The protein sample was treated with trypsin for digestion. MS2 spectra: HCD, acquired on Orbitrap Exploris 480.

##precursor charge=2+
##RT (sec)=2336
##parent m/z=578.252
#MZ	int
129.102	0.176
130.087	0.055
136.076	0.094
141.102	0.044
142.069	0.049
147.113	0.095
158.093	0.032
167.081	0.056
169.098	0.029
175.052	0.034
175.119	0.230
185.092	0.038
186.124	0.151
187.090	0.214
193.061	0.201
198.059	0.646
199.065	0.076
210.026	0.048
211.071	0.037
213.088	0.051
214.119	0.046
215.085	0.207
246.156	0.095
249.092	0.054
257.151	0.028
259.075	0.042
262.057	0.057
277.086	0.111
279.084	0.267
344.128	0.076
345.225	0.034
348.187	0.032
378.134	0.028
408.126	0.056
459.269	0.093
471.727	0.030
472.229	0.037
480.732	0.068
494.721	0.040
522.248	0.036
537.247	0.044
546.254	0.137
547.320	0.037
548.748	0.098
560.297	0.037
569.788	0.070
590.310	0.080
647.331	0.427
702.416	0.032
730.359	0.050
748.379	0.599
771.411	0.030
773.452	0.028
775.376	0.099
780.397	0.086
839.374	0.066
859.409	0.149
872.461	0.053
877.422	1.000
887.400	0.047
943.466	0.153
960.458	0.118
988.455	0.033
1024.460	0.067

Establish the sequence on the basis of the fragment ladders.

Taking the precursor at m/z 578.252 with its charge of 2+, we get a neutral mass of 1154.489 Da.

For the y series, read from the C-terminus and start from water plus a proton (19.018):
y1 175.119: +156.101 = R
y2 246.156: +71.037 = A
y3 345.225: +99.069 = V
y4 459.269: +114.044 = N
y5 590.310: +131.041 = M
y6 647.331: +57.021 = G
y7 748.379: +101.048 = T
y8 877.422: +129.043 = E
y9 1024.460: +147.038 = M(+15.99)
Going from the last y ion to the whole peptide (MH+): 131.04 = M

b series read N-terminus first; origin at a proton (1.007):
b2 279.084: +278.077 = a gap that may be D + Y, or M + M(+15.99) (this step gives no order)
b3 408.126: +129.042 = E

It matches MM(+15.99)ETGMNVAR, which is 1154.488 Da by calculation.

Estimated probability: 95%
Peak identities: 175.119 y1 | 246.156 y2 | 345.225 y3 | 459.269 y4 | 590.310 y5 | 647.331 y6 | 748.379 y7 | 877.422 y8 | 1024.460 y9 | 279.084 b2 | 408.126 b3 | 158.093 y1-NH3 | 859.409 y8-H2O | 960.458 y9-CH4SO | 215.085 b2-CH4SO | 344.128 b3-CH4SO | 546.254 precursor-CH4SO^2 | 186.124 int. NV-CO | 214.119 int. NV | 249.092 int. M(+15.99)E-CO | 259.075 int. M(+15.99)E-H2O | 277.086 int. M(+15.99)E | 378.134 int. M(+15.99)ET